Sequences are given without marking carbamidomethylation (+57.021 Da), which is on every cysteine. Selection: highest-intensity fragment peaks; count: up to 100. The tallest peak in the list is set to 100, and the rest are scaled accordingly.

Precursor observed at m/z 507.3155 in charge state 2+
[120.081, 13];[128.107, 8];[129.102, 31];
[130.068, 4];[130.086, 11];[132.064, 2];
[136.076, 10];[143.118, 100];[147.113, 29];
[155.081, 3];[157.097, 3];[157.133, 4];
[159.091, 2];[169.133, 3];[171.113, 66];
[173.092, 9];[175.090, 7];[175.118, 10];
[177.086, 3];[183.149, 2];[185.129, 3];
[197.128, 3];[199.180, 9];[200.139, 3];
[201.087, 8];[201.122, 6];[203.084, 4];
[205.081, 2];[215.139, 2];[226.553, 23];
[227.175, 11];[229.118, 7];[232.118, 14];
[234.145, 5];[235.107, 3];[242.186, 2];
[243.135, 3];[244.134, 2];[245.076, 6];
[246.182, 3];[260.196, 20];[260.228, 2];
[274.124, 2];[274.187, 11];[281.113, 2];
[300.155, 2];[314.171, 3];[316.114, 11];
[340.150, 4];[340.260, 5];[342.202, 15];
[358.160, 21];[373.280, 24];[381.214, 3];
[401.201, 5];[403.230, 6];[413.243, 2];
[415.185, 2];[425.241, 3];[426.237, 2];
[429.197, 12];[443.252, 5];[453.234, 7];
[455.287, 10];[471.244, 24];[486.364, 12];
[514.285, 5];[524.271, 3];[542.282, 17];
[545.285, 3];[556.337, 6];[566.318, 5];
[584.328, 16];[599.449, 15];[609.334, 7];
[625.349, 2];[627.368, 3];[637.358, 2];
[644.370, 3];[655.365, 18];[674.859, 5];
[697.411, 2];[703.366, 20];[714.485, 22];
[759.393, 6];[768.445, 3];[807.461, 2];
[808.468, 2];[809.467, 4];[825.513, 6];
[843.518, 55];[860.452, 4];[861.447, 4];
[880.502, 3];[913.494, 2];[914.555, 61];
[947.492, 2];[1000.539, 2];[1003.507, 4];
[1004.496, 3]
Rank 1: VAEDLLLIK
Assignment confidence: 0.99
PTMs: none
Formula: C47H84N10O14
Share of listed intensity explained: 61%
Bond coverage: 8 of 8
From protein: Diguanylate cyclase (GGDEF) domain-containing protein (Ferpe_0785, H9UBK9)
Residues: 367-375
Interpreted peaks:
* 129.102 = y1-H2O
* 130.086 = y1-NH3
* 143.118 = a2
* 147.113 = y1
* 171.113 = b2
* 173.092 = int(AE-CO)
* 199.180 = int(LL-CO)
* 201.087 = int(AE)
* 201.122 = int(DL-CO)
* 227.175 = int(LL)
* 229.118 = int(DL)
* 242.186 = y2-H2O
* 245.076 = int(ED)
* 260.196 = y2
* 300.155 = b3
* 316.114 = int(AED)
* 340.150 = int(EDL-H2O)
* 340.260 = int(LLL)
* 342.202 = int(DLL)
* 358.160 = int(EDL)
* 373.280 = y3
* 415.185 = b4
* 429.197 = int(AEDL)
* 455.287 = int(DLLL)
* 471.244 = int(EDLL)
* 486.364 = y4
* 599.449 = y5
* 825.513 = y7-H2O
* 843.518 = y7
* 914.555 = y8

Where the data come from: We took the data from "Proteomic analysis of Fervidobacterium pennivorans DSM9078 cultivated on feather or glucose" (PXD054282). organism=Fervidobacterium pennivorans DSM 9078. Digested with trypsin. Mass spectrometer used: Orbitrap Exploris 480.